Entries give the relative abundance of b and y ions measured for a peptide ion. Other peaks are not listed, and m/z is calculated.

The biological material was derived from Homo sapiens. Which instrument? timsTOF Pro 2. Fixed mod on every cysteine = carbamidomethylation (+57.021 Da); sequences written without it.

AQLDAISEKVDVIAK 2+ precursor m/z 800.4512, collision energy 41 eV
147.113 0.698 y(1)
313.187 0.651 b(3)
428.214 0.500 b(4)
430.302 0.430 y(4)
499.251 1.000 b(5)
545.329 0.267 y(5)
612.335 0.628 b(6)
644.398 0.116 y(6)
901.535 0.686 y(8)
956.505 0.279 b(9)
988.567 0.465 y(9)
1055.573 0.256 b(10)
1101.651 0.535 y(10)
1170.600 0.116 b(11)
1172.688 0.395 y(11)
1269.668 0.256 b(12)
1287.715 0.116 y(12)
1382.753 0.116 b(13)
1453.790 0.849 b(14)

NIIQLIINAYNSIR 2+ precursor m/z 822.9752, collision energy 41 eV
375.235 0.469 y(3)
469.277 0.594 b(4)
582.361 0.891 b(5)
652.341 0.578 y(5)
723.378 0.844 y(6)
837.421 0.172 y(7)
950.505 0.156 y(8)
1063.589 1.000 y(9)
1176.674 0.156 y(10)
1304.732 0.344 y(11)
1470.832 0.156 b(13)

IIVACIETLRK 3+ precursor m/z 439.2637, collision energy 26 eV
495.774 1.000 y(8)++
517.346 0.600 y(4)
646.388 0.763 y(5)
759.472 0.500 y(6)
919.503 0.312 y(7)
990.540 0.162 y(8)

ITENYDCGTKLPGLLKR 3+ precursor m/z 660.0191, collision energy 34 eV
303.214 0.857 y(2)
342.232 0.771 y(6)++
344.182 0.943 b(3)
529.382 0.143 y(4)
586.404 0.557 y(5)
621.871 0.443 y(11)++
679.385 0.786 y(12)++
683.456 0.543 y(6)
760.916 0.743 y(13)++
796.540 0.471 y(7)
882.459 0.171 y(15)++
924.635 1.000 y(8)
932.983 0.628 y(16)++

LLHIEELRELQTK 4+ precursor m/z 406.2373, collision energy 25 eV
376.219 0.586 y(3)
444.269 0.493 y(7)++
489.303 1.000 y(4)
618.346 0.320 y(5)
629.854 0.293 y(10)++
774.447 0.560 y(6)
1016.573 0.387 y(8)

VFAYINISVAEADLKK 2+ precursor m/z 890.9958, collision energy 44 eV
247.144 0.234 b(2)
318.181 1.000 b(3)
481.245 0.103 b(4)
503.319 0.131 y(4)
574.356 0.682 y(5)
703.398 0.299 y(6)
708.372 0.234 b(6)
774.436 0.393 y(7)
821.456 0.346 b(7)
960.536 0.243 y(9)
1073.620 0.458 y(10)
1187.663 0.215 y(11)
1300.747 0.346 y(12)
1463.810 0.196 y(13)
1534.848 0.234 y(14)

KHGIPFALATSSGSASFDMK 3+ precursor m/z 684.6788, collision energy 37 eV
436.267 0.346 b(4)
468.277 1.000 b(9)++
540.249 0.407 y(4)
627.281 0.296 y(5)
680.388 0.309 b(6)
751.425 0.420 b(7)
785.350 0.420 y(7)
842.371 0.136 y(8)
1117.483 0.123 y(11)
1301.604 0.494 y(13)

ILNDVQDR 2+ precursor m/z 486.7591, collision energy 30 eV
341.218 0.231 b(3)
517.273 0.154 y(4)
555.314 0.450 b(5)
632.300 0.341 y(5)
746.343 1.000 y(6)
859.427 0.110 y(7)

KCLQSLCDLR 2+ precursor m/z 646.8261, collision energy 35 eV
288.203 0.750 y(2)
289.133 0.298 b(2)
403.230 0.667 y(3)
676.345 1.000 y(5)
763.377 0.679 y(6)
891.435 0.250 y(7)
1004.519 0.774 y(8)
1005.449 0.893 b(8)
1164.550 0.155 y(9)

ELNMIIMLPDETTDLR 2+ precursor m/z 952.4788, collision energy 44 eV
243.134 0.083 b(2)
288.203 0.438 y(2)
357.177 0.810 b(3)
403.230 0.174 y(3)
488.217 1.000 b(4)
504.278 0.099 y(4)
601.301 0.777 b(5)
605.325 0.463 y(5)
714.385 0.604 b(6)
734.368 0.471 y(6)
845.426 0.479 b(7)
849.395 0.083 y(7)
946.448 0.727 y(8)
958.510 0.198 b(8)
1059.532 0.116 y(9)
1190.572 0.562 y(10)
1303.656 0.471 y(11)
1416.740 0.446 y(12)
1547.781 0.223 y(13)

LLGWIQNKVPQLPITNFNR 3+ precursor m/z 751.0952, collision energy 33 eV
227.175 0.193 b(2)
284.197 0.479 b(3)
431.233 0.957 y(7)++
436.230 0.850 y(3)
470.276 0.493 b(4)
477.282 0.514 b(8)++
487.775 0.171 y(8)++
526.816 0.414 b(9)++
550.273 0.650 y(4)
575.343 0.436 b(10)++
583.360 0.464 b(5)
600.330 0.586 y(10)++
639.372 0.493 b(11)++
651.321 0.336 y(5)
695.914 0.443 b(12)++
711.419 0.200 b(6)
713.912 0.229 y(12)++
744.440 0.157 b(13)++
764.405 0.300 y(6)
800.982 0.322 b(14)++
834.963 0.400 y(14)++
861.458 1.000 y(7)
891.505 0.464 y(15)++
953.557 0.157 b(8)
974.542 0.271 y(8)
982.062 0.236 b(17)++
984.544 0.157 y(16)++
1013.055 0.507 y(17)++
1052.625 0.536 b(9)
1069.597 0.071 y(18)++
1199.653 0.450 y(10)
1277.736 0.071 b(11)
1298.722 0.357 y(11)
1390.821 0.079 b(12)

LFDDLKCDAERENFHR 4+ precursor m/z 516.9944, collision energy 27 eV
230.127 0.284 y(3)++
429.720 0.309 y(6)++
459.246 0.235 y(3)
491.214 0.296 b(4)
494.241 0.407 y(7)++
529.760 0.457 y(8)++
573.289 0.080 y(4)
587.273 0.191 y(9)++
667.289 1.000 y(10)++
731.336 0.679 y(11)++
787.878 0.302 y(12)++
845.392 0.241 y(13)++
858.433 0.080 y(6)
902.905 0.154 y(14)++
1058.513 0.080 y(8)